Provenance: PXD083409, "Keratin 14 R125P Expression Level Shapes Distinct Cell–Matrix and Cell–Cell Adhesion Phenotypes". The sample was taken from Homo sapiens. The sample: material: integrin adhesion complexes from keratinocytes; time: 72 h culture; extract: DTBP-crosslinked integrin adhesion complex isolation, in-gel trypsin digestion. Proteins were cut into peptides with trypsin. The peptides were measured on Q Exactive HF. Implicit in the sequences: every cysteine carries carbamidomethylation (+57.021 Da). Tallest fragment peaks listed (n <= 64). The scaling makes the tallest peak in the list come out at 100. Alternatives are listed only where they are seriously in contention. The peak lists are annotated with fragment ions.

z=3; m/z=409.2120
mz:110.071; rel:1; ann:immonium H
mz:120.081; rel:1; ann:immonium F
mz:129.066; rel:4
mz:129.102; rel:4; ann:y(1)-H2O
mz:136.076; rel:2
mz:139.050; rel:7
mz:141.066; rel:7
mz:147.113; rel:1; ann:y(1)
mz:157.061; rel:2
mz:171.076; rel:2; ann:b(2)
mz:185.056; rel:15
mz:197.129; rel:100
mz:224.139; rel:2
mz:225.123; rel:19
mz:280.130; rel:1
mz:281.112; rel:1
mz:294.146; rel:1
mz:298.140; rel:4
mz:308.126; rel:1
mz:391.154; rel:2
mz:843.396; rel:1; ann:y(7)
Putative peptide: (ac)-AGLVGPEFHEK (less likely, 35%)